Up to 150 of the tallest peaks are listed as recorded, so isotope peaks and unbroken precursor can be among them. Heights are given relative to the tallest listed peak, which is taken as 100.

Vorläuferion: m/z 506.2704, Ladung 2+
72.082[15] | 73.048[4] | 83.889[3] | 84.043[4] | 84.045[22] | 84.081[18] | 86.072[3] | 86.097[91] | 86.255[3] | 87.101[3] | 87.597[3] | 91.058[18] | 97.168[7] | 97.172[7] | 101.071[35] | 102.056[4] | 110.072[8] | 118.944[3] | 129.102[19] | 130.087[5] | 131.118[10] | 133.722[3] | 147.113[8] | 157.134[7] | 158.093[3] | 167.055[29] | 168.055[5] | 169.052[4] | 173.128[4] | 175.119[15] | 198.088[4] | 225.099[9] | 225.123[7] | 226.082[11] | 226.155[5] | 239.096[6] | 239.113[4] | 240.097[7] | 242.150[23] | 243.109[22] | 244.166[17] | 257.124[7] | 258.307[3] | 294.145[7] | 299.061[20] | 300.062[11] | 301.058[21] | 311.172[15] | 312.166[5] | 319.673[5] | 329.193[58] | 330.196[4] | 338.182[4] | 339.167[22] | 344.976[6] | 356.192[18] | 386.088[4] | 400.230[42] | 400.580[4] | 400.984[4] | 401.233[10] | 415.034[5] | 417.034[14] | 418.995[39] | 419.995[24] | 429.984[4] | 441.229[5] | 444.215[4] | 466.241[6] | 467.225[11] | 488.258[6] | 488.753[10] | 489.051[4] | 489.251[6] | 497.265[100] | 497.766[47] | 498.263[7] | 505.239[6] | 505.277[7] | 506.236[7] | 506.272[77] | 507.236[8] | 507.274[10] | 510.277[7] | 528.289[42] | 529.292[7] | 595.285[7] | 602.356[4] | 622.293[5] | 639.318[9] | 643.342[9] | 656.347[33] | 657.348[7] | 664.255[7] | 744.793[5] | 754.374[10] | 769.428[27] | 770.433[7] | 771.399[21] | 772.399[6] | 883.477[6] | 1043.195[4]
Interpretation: QNLQQAPGR, 0.99
Modified residues: none; Error: +0.5 ppm; Cleavages seen: 7 of 8; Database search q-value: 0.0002; Protein: SD06626p (Chro, Q8T9D1); Location: 579-587; Precursor neutral mass: 1010.526 Da; Residues the ladder does not order: P7-G8
Labelled peaks: [(175.119, "y1"), (329.193, "y3"), (400.230, "y4"), (528.289, "y5"), (656.347, "y6"), (769.428, "y7"), (883.477, "y8"), (243.109, "b2"), (356.192, "b3"), (158.093, "y1-NH3"), (312.166, "y3-NH3"), (639.318, "y6-NH3"), (225.099, "b2-H2O"), (226.082, "b2-NH3"), (338.182, "b3-H2O"), (339.167, "b3-NH3"), (466.241, "b4-H2O"), (467.225, "b4-NH3"), (595.285, "b5-NH3"), (101.071, "a1"), (497.265, "precursor-H2O^2+"), (506.272, "precursor^2+"), (242.150, "internal LQ"), (257.124, "internal QQ"), (84.045, "imm. Q-NH3"), (86.097, "imm. L/I"), (87.101, "imm. L/I iso1"), (330.196, "y3 iso1"), (401.233, "y4 iso1"), (497.766, "precursor-H2O^2+ iso1"), (498.263, "precursor-H2O^2+ iso2"), (529.292, "y5 iso1"), (657.348, "y6 iso1"), (770.433, "y7 iso1")]

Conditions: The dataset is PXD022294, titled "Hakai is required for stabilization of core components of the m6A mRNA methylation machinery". Source species: Drosophila melanogaster. Sample details: strain: S2R+; material: cells; genotype: control knockdown (lacZ dsRNA). The proteins were cleaved with trypsin. Instrument used: Q Exactive Plus. Fragmentation used: HCD.